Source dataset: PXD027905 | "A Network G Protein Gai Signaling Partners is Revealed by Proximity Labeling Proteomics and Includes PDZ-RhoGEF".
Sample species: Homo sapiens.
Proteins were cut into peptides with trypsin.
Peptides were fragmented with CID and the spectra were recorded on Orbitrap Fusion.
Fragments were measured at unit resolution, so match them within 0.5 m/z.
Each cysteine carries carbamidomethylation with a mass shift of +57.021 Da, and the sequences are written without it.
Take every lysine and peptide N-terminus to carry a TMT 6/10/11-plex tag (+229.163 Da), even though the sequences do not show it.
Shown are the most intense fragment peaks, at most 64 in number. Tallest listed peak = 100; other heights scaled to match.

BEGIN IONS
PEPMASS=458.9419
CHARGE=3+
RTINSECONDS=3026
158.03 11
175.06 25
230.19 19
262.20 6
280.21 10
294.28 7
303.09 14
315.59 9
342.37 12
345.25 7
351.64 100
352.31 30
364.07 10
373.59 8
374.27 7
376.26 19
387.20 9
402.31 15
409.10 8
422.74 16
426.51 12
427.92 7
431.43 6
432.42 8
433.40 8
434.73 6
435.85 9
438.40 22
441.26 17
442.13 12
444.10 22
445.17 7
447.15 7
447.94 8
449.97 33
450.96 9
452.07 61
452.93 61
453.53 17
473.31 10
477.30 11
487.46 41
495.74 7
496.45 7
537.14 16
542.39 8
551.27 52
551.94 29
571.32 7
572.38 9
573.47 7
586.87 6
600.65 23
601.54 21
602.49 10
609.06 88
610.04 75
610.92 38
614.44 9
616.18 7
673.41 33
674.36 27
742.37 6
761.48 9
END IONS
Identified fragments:
175.06 → y1 +R
402.31 → y3 +QV
673.41 → y6 +AAE
294.28 → b1²⁺ +K
351.64 → b2²⁺ +D
422.74 → b4²⁺ +AA
487.46 → b5²⁺ +E
551.27 → b6²⁺ +Q
452.93 → p-H2O³⁺
Top hit: KDAAEQVR
Estimated confidence: 0.99
Modified residues: only the fixed ones
Molecular formula: C53[13C]8H105N15[15N]2O18
Share of listed intensity explained: 28%
Bond coverage: 6 of 7
Protein: Ataxin-2 (ATXN2, Q99700)
Organism: Homo sapiens
Observed mass: 1373.804 Da
Order not fixed by the main ion series: none